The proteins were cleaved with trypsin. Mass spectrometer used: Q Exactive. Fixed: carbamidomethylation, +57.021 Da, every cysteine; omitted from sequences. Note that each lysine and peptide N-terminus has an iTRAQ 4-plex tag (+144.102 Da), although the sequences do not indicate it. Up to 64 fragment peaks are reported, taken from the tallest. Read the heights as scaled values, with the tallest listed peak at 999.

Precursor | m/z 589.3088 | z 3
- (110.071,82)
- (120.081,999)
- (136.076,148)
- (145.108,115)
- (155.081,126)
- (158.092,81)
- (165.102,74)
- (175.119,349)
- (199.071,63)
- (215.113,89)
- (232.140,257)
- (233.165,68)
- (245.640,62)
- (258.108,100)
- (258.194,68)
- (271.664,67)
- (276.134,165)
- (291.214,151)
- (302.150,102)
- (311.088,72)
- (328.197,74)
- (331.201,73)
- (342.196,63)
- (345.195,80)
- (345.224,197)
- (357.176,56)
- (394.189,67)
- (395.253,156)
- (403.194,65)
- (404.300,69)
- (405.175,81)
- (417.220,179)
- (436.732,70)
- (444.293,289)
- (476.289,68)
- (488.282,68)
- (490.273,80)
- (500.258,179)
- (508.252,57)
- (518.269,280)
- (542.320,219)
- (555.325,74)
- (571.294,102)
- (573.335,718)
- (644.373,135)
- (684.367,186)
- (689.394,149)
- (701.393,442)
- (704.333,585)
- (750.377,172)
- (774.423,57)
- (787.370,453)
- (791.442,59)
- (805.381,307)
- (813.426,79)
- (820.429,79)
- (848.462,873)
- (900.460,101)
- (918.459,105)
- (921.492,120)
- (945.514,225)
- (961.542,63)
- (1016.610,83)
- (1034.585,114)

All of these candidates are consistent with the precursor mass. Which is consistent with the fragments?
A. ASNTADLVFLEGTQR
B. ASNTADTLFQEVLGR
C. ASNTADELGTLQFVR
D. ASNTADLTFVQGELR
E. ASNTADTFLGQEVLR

Final answer: B, ASNTADTLFQEVLGR. b and y ion matches: 4 for A, 13 for B, 4 for C, 7 for D and 8 for E.

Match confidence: firm
Fragment ions: 175.119 y1; 232.140 y2; 345.224 y3; 444.293 y4; 573.335 y5; 701.393 y6; 848.462 y7; 961.542 y8; 417.220 b3; 518.269 b4; 704.333 b6; 805.381 b7; 918.459 b8; 158.092 y1-NH3; 215.113 y2-NH3; 328.197 y3-NH3; 555.325 y5-H2O; 684.367 y6-NH3; 342.196 y6-H2O^2; 500.258 b4-H2O; 571.294 b5-H2O; 787.370 b7-H2O; 900.460 b8-H2O; 490.273 a4; 258.108 int(QE); 276.134 int(FQ); 357.176 int(QEV); 405.175 int(FQE); 120.081 Imm-F; 145.108 cleaved tag